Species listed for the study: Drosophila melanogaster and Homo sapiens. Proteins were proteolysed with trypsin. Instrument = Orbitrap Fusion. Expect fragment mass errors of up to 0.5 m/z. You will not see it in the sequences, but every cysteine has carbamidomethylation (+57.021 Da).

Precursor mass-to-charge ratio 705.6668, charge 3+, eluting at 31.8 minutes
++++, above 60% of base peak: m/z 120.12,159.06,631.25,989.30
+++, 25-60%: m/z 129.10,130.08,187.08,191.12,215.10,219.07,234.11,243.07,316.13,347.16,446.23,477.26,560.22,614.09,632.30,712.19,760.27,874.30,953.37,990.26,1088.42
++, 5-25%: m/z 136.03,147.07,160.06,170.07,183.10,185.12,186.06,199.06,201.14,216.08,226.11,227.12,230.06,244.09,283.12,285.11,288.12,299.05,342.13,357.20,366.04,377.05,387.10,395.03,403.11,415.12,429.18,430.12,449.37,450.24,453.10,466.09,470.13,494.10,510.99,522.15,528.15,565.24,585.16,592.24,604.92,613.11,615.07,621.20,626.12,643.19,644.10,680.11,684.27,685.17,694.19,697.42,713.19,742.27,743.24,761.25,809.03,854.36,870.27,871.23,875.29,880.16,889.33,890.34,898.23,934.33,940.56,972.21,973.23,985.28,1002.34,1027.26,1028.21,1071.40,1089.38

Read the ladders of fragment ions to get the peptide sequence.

With m/z 705.6668 and charge 3+, the precursor has a neutral mass of 2113.979 Da.

y series, C-terminal end first, starting from the mass of water plus a proton (19.018):
y1 147.07: +128.05 = K/Q
y2 234.11: +87.04 = S
y3 347.16: +113.05 = L/I
y4 446.23: +99.07 = V
y5 560.22: +113.99 = N
y6 631.25: +71.03 = A
y7 760.27: +129.02 = E
y8 874.30: +114.03 = N
y9 989.30: +115.00 = D
y10 1088.42: +99.12 = V
Going from the last y ion to the whole peptide (MH+): 1026.57 = an unread stretch

b series, read from the N-terminus, starting from a proton (1.007):
b2 219.07: +218.06 = a gap, perhaps A + F, or A + M(+15.99), or M + S
b3 366.04: +146.97 = F
b4 453.10: +87.06 = S
b5 613.11: +160.01 = C(+57.02)
b6 712.19: +99.08 = V
b7 898.23: +186.04 = W
b8 1027.26: +129.03 = E

So far the sequence reads (218.06 Da)FSCVWEVDNEANVLS(K/Q), with masses in place of the unread parts. L = Leu or Ile.

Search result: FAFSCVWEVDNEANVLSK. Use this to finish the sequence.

- FA: calculated 218.106, observed 218.06
Peptide mass: 2113.978 Da (calculated).

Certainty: 99%
What each peak is: 120.12 is imm. F | 159.06 is imm. W | 631.25 is y6 | 989.30 is y9 | 234.11 is y2 | 347.16 is y3 | 874.30 is y8 | 990.26 is y9+i | 191.12 is a2 | 219.07 is b2 | 712.19 is b6 | 560.22 is y5 | 760.27 is y7 | 446.23 is y4 | 632.30 is y6+i | 1088.42 is y10 | 1027.26 is b8 | 613.11 is b5 | 147.07 is y1 | 694.19 is b6-H2O | 898.23 is b7 | 761.25 is y7+i | 1089.38 is y10+i | 713.19 is b6+i | 742.27 is y7-H2O | 621.20 is b10^2 | 1028.21 is b8+i | 585.16 is a5 | 429.18 is y4-NH3 | 453.10 is b4 | 366.04 is b3